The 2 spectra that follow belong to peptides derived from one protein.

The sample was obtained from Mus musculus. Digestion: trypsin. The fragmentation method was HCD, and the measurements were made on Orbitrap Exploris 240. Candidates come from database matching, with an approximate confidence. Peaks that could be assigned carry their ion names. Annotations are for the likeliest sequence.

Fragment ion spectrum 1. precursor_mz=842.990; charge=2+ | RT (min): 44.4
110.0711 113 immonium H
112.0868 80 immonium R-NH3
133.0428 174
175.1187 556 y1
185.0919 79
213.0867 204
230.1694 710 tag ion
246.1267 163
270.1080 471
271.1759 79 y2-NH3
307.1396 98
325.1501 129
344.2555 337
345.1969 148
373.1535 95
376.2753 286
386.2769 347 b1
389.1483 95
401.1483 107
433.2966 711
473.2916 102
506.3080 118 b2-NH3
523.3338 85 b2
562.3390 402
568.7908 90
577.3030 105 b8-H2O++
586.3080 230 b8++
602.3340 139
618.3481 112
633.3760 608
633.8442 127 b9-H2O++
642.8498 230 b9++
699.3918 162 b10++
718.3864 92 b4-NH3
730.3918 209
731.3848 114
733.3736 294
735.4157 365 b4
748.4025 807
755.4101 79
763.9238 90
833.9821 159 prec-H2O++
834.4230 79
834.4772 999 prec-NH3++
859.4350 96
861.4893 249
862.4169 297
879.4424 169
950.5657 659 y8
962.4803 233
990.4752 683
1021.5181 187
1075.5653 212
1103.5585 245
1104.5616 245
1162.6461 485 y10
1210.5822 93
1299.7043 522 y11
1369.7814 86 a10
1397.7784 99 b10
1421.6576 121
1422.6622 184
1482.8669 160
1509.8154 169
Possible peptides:
1. [TMT6plex]-RHPDYSVSLLLR - 99%

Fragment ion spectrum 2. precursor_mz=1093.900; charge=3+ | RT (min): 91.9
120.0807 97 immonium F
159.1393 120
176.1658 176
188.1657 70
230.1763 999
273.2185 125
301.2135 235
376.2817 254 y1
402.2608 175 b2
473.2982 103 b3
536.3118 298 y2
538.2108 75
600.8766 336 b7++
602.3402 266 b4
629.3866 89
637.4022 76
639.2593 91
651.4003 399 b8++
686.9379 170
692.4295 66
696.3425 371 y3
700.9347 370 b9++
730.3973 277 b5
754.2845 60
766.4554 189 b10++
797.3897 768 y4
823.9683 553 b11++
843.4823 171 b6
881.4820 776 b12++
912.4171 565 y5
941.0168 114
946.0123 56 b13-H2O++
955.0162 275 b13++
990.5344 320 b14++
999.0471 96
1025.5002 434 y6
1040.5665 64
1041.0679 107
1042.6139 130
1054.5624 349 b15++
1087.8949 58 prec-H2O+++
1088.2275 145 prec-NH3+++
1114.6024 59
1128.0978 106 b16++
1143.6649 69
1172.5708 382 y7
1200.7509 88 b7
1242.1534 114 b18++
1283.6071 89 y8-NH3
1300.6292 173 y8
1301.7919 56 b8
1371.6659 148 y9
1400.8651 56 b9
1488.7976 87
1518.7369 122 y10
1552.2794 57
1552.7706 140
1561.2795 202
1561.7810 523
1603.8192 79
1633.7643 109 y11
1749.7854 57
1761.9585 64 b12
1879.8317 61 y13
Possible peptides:
1. [TMT6plex]-ATAEQLK[TMT6plex]TVMDDFAQFLDTC[Carbamidomethyl]C[Carbamidomethyl]K[TMT6plex] - 90%

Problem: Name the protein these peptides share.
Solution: Albumin (Alb, P07724).

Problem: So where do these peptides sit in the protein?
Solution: RHPDYSVSLLLR (361-372), ATAEQLKTVMDDFAQFLDTCCK (563-584).

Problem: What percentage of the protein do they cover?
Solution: Coverage 6% (34/608 residues).